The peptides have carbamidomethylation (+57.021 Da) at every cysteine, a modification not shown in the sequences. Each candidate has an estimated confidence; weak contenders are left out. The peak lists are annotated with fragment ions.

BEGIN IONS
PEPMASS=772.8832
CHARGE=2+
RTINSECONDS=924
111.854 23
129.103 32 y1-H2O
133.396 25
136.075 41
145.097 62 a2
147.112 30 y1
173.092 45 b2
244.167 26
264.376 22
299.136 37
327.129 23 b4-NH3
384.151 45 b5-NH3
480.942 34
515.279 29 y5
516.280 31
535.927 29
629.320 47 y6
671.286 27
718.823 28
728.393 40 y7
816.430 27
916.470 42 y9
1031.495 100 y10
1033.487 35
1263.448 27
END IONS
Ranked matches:
* TAGNGLDTSVNGPDVK - 90%
PTMs: none; Chemical formula: C63H105N19O26; Precursor error: +2.6 ppm; Intensity explained: 55%; Bond coverage: 7 of 15; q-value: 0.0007; Precursor neutral mass: 1543.752 Da

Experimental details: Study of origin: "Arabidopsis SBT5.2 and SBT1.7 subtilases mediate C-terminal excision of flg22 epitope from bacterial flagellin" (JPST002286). The study sought Arabidopsis apoplastic proteases that cleave bacterial flagellin at the C-terminus of the flg22 epitope. Proteins secreted into submerged culture medium were separated by native two-dimensional electrophoresis, active gel pieces were found with a fluorescence-quenching substrate and identified by in-gel digestion proteomics. Flagellin digests made with medium from wild-type and subtilase mutant plants were compared, and the leaf apoplast proteome was compared with the submerged culture medium proteome. Experimental condition: organism: Arabidopsis thaliana; strain: Columbia; material: native 2D gel piece of submerged culture medium; genotype: wild type; medium: B5 liquid medium with 1% sucrose; extract: in-gel Lys-C/trypsin digest. The digesting enzyme was trypsin. Spectra were acquired by HCD fragmentation; the instrument was Q Exactive.